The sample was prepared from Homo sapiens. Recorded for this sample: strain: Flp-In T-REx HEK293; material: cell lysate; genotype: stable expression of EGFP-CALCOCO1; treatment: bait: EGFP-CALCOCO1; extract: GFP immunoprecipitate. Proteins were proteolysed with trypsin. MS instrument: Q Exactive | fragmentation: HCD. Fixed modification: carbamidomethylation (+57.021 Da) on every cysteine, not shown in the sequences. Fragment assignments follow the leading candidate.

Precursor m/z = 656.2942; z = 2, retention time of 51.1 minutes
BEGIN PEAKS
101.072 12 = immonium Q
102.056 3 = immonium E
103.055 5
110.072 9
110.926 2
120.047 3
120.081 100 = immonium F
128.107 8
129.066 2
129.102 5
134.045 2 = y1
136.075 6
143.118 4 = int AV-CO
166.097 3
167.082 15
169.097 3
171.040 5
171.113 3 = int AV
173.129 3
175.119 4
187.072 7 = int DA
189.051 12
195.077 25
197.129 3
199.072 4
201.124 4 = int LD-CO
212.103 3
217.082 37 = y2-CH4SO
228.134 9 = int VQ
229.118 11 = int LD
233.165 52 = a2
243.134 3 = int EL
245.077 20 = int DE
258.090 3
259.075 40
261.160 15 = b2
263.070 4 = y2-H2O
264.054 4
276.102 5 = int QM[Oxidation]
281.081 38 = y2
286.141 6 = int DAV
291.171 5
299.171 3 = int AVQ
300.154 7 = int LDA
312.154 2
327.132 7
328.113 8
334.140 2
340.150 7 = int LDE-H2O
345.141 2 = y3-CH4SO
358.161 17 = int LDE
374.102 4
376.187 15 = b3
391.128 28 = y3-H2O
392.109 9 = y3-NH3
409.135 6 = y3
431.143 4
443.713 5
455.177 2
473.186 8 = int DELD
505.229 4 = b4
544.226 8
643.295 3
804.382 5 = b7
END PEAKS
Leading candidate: FLDELDAVQM[Oxidation]D
Confidence: confident, 99%
Mods: oxidation on M10 | Error: +2.9 ppm | Share of listed intensity explained: 67% | Bond coverage: 7 of 10 | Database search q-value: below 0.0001 | Observed mass: 1310.574 Da